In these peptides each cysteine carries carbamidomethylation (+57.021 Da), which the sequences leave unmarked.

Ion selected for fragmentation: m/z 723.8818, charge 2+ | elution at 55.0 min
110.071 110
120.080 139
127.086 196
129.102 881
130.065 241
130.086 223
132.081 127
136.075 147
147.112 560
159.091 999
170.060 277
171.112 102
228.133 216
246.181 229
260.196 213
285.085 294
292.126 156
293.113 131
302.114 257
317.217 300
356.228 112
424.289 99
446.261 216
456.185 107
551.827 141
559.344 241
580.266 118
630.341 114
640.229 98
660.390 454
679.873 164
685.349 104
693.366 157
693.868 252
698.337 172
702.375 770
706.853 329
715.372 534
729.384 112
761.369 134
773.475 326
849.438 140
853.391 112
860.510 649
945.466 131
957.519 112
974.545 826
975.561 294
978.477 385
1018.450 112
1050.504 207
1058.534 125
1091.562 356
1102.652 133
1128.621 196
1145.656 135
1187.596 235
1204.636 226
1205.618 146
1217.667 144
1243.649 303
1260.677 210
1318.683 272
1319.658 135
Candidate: WDK(carb)NSLTLEAVK
ID confidence: probable
Modified residues: carbamylation on K3; Error: -1.7 ppm; Explained intensity: 49%; Bonds covered: 11 of 11; Protein: Phosphopentomutase (PGM2, Q96G03)
Annotation:
* 159.091 = W immonium
* 129.102 = y1-H2O
* 974.545 = y9
* 860.510 = y8
* 147.112 = y1
* 715.372 = prec-NH3(2+)
* 660.390 = y6
* 773.475 = y7
* 1243.649 = y11-NH3
* 317.217 = y3
* 302.114 = b2
* 559.344 = y5
* 246.181 = y2
* 130.086 = y1-NH3
* 446.261 = y4
* 1260.677 = y11
* 1128.621 = y10-NH3
* 1145.656 = y10
* 957.519 = y9-NH3
* 456.185 = b3-NH3
* 171.112 = internal AV

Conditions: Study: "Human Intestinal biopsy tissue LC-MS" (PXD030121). Taxon: Homo sapiens. The peptides come from proteins digested with trypsin. The peptide ions were fragmented by HCD; the mass spectrometer was Orbitrap Exploris 480.